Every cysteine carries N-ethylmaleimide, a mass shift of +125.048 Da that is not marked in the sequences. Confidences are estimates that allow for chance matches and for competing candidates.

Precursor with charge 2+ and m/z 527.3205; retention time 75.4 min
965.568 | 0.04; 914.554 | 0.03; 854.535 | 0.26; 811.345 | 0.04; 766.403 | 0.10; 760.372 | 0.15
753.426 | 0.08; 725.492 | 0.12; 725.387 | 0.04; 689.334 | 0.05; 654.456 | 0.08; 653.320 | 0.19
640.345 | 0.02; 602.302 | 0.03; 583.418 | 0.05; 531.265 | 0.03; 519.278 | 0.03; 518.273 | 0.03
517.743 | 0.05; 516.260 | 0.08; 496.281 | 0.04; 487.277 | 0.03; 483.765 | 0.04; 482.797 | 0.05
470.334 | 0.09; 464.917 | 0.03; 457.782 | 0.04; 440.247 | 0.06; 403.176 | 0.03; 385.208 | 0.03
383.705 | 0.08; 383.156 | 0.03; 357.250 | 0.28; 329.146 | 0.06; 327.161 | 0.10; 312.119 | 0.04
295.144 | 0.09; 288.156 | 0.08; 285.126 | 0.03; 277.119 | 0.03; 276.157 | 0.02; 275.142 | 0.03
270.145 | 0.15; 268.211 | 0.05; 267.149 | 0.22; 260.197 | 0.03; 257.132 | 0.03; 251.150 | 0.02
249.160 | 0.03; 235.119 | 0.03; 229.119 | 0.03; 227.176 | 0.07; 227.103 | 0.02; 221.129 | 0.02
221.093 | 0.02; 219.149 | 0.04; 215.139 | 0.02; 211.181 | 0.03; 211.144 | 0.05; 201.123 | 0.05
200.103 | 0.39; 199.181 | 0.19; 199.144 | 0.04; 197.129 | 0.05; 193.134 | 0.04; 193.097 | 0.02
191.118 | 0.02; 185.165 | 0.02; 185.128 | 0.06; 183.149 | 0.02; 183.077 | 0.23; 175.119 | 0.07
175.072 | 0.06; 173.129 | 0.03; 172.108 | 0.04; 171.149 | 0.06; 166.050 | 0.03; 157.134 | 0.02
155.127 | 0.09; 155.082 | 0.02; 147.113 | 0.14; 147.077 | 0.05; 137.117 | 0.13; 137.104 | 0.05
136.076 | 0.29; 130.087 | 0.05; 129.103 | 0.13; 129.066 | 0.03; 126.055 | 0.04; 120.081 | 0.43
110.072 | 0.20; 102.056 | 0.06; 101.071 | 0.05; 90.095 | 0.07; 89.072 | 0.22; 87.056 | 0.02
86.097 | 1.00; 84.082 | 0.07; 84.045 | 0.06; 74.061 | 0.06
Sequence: AQEAAILPLK (0.99)
Mods: none | Mass error: +3.3 ppm | Bond coverage: 8 of 9 | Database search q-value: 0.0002 | Measured neutral mass: 1052.626 Da | Residues whose order the peaks leave open: A1-Q2
Ions assigned: 147.113 [y_1]; 260.197 [y_2]; 357.250 [y_3]; 470.334 [y_4]; 583.418 [y_5]; 654.456 [y_6]; 725.492 [y_7]; 854.535 [y_8]; 200.103 [b_2]; 329.146 [b_3]; 129.103 [y_1-18]; 130.087 [y_1-17]; 965.568 [y_9-17]; 482.797 [y_9-18^2+]; 183.077 [b_2-17]; 312.119 [b_3-17]; 383.156 [b_4-17]; 172.108 [a_2]; 385.208 [internal-EAAI]; 84.045 [imm. E-18]; 84.082 [imm. K-17]; 86.097 [imm. L/I]; 101.071 [imm. Q]; 102.056 [imm. E]

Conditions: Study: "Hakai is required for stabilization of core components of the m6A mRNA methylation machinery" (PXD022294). This one is from Drosophila melanogaster. The sample: strain: S2R+; material: cells; silac mix: Hakai knockdown (heavy) vs lacZ control knockdown (light), forward. Enzyme: trypsin. Spectra were recorded on Q Exactive Plus using HCD fragmentation.